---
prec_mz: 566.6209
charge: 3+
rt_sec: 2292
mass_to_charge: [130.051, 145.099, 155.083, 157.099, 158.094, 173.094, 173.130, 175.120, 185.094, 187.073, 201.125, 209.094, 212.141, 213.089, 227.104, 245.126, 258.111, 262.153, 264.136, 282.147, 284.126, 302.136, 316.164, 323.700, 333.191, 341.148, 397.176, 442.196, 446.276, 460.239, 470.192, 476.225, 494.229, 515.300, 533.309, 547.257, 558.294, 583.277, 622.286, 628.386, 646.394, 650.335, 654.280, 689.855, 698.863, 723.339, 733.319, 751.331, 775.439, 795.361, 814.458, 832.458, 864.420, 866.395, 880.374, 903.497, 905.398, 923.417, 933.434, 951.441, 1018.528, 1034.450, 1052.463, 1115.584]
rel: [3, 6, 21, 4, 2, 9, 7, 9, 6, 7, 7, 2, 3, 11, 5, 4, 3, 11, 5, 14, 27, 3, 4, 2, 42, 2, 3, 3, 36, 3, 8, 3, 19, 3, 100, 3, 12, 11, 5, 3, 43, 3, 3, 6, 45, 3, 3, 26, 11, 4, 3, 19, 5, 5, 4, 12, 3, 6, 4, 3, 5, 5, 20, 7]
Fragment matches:
  175.120 y1 +R
  262.153 y2 +S
  333.191 y3 +A
  446.276 y4 +L
  533.309 y5 +S
  646.394 y6 +L
  323.700 y6 2+
  775.439 y7 +E
  832.458 y8 +G
  903.497 y9 +A
  1018.528 y10 +D
  1115.584 y11 +P
  558.294 y11 2+
  650.335 y13 2+ +PS
  698.863 y14 2+ +P
  173.094 b2 +AT
  302.136 b3 +E
  583.277 b6 +PPS
  795.361 b8 +PD
  866.395 b9 +A
  923.417 b10 +G
  1052.463 b11 +E
  158.094 y1-NH3
  245.126 y2-NH3
  316.164 y3-NH3
  515.300 y5-H2O
  628.386 y6-H2O
  689.855 y14-H2O 2+
  155.083 b2-H2O
  284.126 b3-H2O
  1034.450 b11-H2O
  145.099 a2
  157.099 PS-CO internal
  173.130 LS-CO internal
  185.094 PS internal
  187.073 DA internal
  201.125 LS internal
  209.094 EP-H2O internal
  213.089 PD internal
  227.104 EP internal
  258.111 AGE internal
  264.136 PPS-H2O internal
  282.147 PPS internal
  341.148 PDAG internal
  397.176 PSPD internal
  470.192 PDAGE internal
  494.229 PPSPD internal
Likeliest peptide: ATEPPSPDAGELSLASR
Assignment confidence: very strong
Also possible: nothing close
Formula: C71H116N20O28
Calculated monoisotopic mass: 1696.8268 Da
Precursor error: +8.3 ppm
Cleavages seen: 14 of 16
Protein match: ATP-dependent RNA helicase SUPV3L1, mitochondrial (SUPV3L1, Q8IYB8)
Residues: 720-736
Stretches of unproven order: A1-T2, P5-S6

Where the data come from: The sample material stems from Homo sapiens. The digest was prepared with trypsin. Precursors were fragmented using HCD.